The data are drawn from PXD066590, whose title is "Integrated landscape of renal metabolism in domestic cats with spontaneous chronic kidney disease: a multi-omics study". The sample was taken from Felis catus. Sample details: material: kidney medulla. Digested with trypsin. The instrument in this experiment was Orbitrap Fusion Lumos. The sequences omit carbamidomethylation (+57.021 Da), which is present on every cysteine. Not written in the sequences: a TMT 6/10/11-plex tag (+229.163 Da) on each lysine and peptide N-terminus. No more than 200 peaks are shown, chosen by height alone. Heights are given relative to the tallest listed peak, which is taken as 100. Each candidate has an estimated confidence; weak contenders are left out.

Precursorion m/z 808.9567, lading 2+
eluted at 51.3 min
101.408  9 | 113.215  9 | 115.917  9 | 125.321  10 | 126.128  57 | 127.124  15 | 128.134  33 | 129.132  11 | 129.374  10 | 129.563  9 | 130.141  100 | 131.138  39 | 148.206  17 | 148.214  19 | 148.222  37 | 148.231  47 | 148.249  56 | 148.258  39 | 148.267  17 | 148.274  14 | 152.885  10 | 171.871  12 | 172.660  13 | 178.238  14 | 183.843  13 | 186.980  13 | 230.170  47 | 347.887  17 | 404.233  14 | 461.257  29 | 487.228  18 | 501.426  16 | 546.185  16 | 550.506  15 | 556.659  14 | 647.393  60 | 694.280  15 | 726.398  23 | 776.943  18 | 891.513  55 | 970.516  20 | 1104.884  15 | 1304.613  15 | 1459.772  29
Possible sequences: {"SSGPPAPFPSSK": "90%"}
PTMs: only the fixed ones | Theoretical neutral mass: 1615.8976 Da | Mass error: +0.8 ppm | Explained intensity: 47% | Cleavages seen: 4 of 11 | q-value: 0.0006 | Neutral mass: 1615.899 Da
Assigned peaks: reporter ion at 126.128 | reporter ion at 127.124 | reporter ion at 128.134 | reporter ion at 129.132 | reporter ion at 130.141 | reporter ion at 131.138 | cleaved tag at 230.170 | b2 at 404.233 | b3 at 461.257 | y4 at 647.393 | b6 at 726.398 | y6 at 891.513 | b8 at 970.516